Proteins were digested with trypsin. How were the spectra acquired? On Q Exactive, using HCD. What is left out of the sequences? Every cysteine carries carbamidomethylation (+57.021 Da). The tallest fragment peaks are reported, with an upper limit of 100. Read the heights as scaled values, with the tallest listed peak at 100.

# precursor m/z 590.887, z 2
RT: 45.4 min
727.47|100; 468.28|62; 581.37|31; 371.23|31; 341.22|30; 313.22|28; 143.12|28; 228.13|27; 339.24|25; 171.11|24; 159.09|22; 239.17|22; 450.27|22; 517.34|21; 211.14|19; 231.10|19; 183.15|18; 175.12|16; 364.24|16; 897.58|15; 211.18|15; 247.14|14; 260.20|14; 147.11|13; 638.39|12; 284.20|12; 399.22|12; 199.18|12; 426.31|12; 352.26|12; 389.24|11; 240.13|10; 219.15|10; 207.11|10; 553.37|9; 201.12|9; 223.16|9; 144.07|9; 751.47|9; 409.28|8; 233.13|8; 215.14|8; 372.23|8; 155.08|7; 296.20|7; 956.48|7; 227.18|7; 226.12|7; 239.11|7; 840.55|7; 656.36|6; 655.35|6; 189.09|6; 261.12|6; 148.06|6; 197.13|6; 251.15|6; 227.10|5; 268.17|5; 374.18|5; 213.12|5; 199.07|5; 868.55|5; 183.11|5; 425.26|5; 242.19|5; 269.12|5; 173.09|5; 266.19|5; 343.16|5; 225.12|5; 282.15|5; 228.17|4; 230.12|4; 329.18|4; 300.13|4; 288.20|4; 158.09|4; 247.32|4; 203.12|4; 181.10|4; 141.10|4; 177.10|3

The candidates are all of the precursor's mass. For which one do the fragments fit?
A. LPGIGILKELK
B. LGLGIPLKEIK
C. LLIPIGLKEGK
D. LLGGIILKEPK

Option B. Totals of matched b and y ions: 6 for A, 11 for B, 2 for C and 8 for D.

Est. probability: 99%
Ions assigned:
143.12: a2
147.11: y1
171.11: b2
228.13: internal-GLG
242.19: y2-H2O
260.20: y2
266.19: b3-H2O
268.17: internal-GIP
284.20: b3
313.22: a4
339.24: internal-PLK
341.22: b4
364.24: y6²⁺
371.23: y3-H2O
389.24: y3
468.28: internal-PLKE
517.34: y4
581.37: internal-PLKEI
727.47: y6
840.55: y7
897.58: y8